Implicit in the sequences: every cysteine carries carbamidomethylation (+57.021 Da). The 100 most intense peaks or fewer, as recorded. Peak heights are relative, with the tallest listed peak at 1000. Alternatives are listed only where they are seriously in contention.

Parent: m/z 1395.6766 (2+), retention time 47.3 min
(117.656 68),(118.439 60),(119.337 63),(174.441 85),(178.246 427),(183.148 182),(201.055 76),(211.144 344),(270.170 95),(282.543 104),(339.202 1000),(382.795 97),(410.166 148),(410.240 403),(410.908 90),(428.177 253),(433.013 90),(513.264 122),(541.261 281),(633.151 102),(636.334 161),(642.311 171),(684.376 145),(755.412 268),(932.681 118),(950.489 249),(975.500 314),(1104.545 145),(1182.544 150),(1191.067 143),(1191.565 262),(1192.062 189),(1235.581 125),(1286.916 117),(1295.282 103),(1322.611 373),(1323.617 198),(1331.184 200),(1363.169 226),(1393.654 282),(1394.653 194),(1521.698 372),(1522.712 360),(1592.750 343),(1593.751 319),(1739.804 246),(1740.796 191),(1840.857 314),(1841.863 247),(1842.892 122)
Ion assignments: 183.148 a2, 211.144 b2, 339.202 b3, 410.240 b4, 428.177 internal PESN, 541.261 internal PESNI, 636.334 b6, 642.311 internal PESNIT, 684.376 y6, 755.412 y7, 950.489 b9, 975.500 y9, 1104.545 y10, 1182.544 y22-NH3++, 1191.067 y22++, 1191.565 y22++ isotope, 1192.062 y22++ 2nd isotope, 1235.581 y11, 1322.611 y12, 1323.617 y12 isotope, 1393.654 y13, 1394.653 y13 isotope, 1521.698 y14, 1522.712 y14 isotope, 1592.750 y15, 1593.751 y15 isotope, 1739.804 y16, 1740.796 y16 isotope, 1840.857 y17, 1841.863 y17 isotope
Sequence: [Delta:H(2)C(2)]-IAQAPESNITFAQASMEGYAGHTLTR [very likely, 90%]
Modifications: an acetaldehyde adduct on the N-terminus | Calculated monoisotopic mass: 2789.3443 Da | Matched intensity: 77% | Bond coverage: 15 of 25 | Measured neutral mass: 2789.339 Da | Order not shown by the fragments: I1-A2, P5-E6, S7-I9, G18-Y19, G21-R26

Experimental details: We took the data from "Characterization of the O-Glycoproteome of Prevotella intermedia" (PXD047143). organism=Prevotella intermedia ATCC 25611 = DSM 20706. Recorded for this sample: strain: ATCC 25611. Proteolysis was carried out with trypsin. The experiment used Orbitrap Fusion Lumos as its mass spectrometer.